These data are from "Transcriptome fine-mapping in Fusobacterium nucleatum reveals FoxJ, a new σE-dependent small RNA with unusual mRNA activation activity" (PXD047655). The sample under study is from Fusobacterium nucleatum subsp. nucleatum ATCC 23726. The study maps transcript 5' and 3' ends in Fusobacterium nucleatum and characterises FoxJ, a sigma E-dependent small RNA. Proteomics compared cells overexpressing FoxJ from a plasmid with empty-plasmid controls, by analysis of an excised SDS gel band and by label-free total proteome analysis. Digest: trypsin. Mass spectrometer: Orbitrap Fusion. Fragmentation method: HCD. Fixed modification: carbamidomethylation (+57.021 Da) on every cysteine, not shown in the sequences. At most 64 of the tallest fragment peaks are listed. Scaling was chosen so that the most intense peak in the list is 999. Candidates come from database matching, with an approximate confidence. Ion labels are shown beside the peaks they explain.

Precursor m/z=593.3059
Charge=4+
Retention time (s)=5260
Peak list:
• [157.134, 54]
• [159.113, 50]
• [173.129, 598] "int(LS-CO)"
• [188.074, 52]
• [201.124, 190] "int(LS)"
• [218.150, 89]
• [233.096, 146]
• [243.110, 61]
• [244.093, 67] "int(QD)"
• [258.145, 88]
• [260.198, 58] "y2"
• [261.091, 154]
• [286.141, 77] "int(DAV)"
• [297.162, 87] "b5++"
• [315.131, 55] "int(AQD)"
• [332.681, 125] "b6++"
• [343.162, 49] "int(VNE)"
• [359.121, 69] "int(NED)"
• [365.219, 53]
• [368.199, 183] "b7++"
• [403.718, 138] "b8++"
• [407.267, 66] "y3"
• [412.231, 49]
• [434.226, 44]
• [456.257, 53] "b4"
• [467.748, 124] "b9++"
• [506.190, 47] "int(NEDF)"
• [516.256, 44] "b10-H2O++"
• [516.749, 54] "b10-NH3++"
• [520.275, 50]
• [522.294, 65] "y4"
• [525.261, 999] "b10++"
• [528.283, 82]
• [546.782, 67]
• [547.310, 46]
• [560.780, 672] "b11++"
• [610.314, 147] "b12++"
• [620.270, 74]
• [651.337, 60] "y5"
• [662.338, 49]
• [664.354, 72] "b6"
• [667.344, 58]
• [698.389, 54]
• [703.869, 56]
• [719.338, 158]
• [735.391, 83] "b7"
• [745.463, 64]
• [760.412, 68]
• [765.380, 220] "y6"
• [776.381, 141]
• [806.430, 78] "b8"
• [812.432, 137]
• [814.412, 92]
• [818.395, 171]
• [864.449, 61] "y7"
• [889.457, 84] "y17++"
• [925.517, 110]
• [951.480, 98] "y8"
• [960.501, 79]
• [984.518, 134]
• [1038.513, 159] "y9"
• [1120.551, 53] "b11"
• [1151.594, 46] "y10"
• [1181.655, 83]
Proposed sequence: LRADHAAAQDAVLSSVNEDFLK
Posterior probability: 0.99
Close rivals: none
Modifications: none
Intensity explained: 66%
Protein's organism: Fusobacterium nucleatum
Neutral mass: 2369.194 Da
Order taken from the database: L1-D4, L21-K22